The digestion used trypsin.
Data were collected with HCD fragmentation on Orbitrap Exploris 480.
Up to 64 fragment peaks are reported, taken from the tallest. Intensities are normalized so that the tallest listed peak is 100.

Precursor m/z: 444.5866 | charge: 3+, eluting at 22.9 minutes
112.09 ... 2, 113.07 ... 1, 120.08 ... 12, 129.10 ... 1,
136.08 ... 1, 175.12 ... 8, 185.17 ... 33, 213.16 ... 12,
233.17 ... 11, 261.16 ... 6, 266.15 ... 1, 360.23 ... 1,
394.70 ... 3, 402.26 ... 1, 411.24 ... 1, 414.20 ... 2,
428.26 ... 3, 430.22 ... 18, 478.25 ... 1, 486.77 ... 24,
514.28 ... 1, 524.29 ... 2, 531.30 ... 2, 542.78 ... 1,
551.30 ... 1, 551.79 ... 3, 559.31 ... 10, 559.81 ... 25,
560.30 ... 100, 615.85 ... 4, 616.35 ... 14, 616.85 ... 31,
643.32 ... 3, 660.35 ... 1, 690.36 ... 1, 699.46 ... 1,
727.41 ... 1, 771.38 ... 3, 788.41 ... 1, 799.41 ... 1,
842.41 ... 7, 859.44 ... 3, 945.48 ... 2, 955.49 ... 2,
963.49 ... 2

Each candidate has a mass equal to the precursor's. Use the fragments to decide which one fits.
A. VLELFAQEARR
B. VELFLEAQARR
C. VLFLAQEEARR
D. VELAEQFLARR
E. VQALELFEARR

Choose C, VLFLAQEEARR. b and y ions that find a matching peak: 7 for A, 3 for B, 14 for C, 3 for D and 5 for E.

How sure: very strong, 99%
Annotated peaks:
112.09	imm(R-NH3)
120.08	imm(F)
175.12	y1
185.17	a2
213.16	b2
233.17	int(LF-CO)
261.16	int(LF)
266.15	y4++
360.23	b3
394.70	y6++
402.26	y3
430.22	y7++
478.25	y8-NH3++
486.77	y8++
514.28	y4-NH3
531.30	y4
551.30	y9-H2O++
551.79	y9-NH3++
560.30	y9++
616.85	y10++
643.32	y5-NH3
660.35	y5
771.38	y6-NH3
788.41	y6
842.41	y7-NH3
859.44	y7
955.49	y8-NH3